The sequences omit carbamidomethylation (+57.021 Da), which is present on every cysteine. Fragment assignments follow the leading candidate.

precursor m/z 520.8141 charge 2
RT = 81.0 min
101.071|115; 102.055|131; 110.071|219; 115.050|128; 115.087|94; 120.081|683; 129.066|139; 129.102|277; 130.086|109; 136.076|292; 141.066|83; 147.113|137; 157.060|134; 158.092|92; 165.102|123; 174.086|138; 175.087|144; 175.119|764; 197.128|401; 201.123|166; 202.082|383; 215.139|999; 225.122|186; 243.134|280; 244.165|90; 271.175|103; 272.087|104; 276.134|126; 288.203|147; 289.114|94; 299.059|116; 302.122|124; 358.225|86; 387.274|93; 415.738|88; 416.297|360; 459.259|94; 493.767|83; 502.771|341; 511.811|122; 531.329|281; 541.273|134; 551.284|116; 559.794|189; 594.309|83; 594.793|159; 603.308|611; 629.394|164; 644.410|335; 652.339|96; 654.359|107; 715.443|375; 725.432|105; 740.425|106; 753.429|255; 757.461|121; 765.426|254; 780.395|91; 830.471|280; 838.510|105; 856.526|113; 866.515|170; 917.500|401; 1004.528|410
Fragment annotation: y_1 175.119; y_2 288.203; y_3 387.274; y_5 629.394; y_6 757.461; y_7 856.526; b_4 541.273; b_5 654.359; b_6 753.429; b_7 866.515; y_1-NH3 158.092; y_2-NH3 271.175; y_6-NH3 740.425; y_7-H2O 838.510; a_6 725.432; p-H2O++ 511.811; immonium Q 101.071; immonium E 102.055
Sequence: (fo)-RVQELVLR
Conf.: 80%
Measured neutral mass: 1039.614 Da

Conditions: Taxon: Mus musculus. The sample was digested using trypsin.